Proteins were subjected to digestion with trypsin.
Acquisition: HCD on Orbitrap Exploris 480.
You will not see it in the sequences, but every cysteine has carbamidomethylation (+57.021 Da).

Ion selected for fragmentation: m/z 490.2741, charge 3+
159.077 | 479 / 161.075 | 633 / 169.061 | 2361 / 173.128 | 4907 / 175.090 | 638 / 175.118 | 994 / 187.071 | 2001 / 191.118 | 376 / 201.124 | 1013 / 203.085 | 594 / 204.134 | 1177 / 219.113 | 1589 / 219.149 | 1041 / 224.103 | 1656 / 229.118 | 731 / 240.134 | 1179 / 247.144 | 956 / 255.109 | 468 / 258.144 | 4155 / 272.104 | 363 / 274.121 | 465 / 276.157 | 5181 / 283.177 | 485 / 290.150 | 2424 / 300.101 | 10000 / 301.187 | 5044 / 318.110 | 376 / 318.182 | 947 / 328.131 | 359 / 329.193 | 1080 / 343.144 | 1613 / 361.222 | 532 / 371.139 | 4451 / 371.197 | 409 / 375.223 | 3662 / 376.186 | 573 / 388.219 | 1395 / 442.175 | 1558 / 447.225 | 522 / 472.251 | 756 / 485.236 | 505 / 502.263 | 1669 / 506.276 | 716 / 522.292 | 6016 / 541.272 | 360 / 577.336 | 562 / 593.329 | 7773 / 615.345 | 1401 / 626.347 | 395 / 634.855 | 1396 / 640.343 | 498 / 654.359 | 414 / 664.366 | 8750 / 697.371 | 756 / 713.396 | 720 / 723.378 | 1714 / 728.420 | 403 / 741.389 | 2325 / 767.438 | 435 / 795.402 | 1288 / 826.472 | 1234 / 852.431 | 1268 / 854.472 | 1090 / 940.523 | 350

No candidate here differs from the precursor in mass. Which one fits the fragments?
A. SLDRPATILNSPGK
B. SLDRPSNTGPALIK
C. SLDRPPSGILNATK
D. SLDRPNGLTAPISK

A: SLDRPATILNSPGK. b and y ions with a match: 14 for A, 4 for B, 4 for C and 4 for D.

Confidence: near certain, 99%
Assignments: {"301.187": "y3", "173.128": "a2", "741.389": "b7", "723.378": "b7-H2O", "502.263": "y5", "615.345": "y6", "634.855": "y12++", "388.219": "y4", "826.472": "a8", "204.134": "y2", "854.472": "b8", "201.124": "b2", "472.251": "b4", "713.396": "a7", "577.336": "y11++", "485.236": "y5-NH3", "640.343": "b6", "283.177": "y3-H2O", "371.197": "b7++", "728.420": "y7"}